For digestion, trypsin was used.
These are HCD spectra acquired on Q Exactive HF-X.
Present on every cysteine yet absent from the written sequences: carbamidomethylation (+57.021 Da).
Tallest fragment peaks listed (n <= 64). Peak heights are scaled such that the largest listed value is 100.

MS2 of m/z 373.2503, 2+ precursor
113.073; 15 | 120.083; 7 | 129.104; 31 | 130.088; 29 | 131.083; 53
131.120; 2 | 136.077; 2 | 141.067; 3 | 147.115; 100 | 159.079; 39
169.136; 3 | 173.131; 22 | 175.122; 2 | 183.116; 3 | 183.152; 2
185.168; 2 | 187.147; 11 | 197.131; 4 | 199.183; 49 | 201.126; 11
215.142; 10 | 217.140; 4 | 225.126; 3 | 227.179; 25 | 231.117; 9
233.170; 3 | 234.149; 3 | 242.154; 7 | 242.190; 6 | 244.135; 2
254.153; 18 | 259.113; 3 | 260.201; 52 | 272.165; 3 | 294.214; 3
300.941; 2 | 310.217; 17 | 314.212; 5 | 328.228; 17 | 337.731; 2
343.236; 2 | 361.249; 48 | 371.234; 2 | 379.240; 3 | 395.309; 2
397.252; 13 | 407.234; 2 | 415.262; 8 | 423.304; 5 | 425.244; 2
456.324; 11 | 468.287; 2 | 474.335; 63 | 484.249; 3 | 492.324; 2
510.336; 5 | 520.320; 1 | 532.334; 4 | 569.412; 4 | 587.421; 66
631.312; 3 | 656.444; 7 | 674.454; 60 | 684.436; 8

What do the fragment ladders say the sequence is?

Precursor at m/z 373.2503 and 2+, hence neutral mass 744.486 Da.

y series read C-terminus first; origin at water plus a proton (19.018):
y1 147.115: +128.097 = K
y2 260.201: +113.086 = L/I
y3 361.249: +101.048 = T
y4 474.335: +113.086 = L/I
y5 587.421: +113.086 = L/I
y6 674.454: +87.033 = S
Mass difference, last y ion to MH+: 71.04 = A

Starting from a proton (1.007), the b series reads from the N-terminus:
b2 159.079: +158.072 = a gap consistent with A + S, or G + T
b3 272.165: +113.086 = L/I

ASLLTIK is the matched peptide, and its calculated mass is 744.475 Da. Telling L from I takes more than these masses.

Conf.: 0.99
Assignments:
y1-H2O: 129.104
y1-NH3: 130.088
a2: 131.083
b2-H2O: 141.067
y1: 147.115
b2: 159.079
SL-CO internal: 173.131
SL-H2O internal: 183.116
LT-CO internal: 187.147
LT-H2O internal: 197.131
LL-CO internal: 199.183
SL internal: 201.126
LT internal: 215.142
LL internal: 227.179
y2-H2O: 242.190
b3-H2O: 254.153
y2: 260.201
b3: 272.165
y5^2+: 294.214
LLT-H2O internal: 310.217
SLL internal: 314.212
LLT internal: 328.228
y6^2+: 337.731
y3-H2O: 343.236
y3: 361.249
SLLT internal: 415.262
y4-H2O: 456.324
b5-H2O: 468.287
y4: 474.335
y5-H2O: 569.412
y5: 587.421
y6-H2O: 656.444
y6: 674.454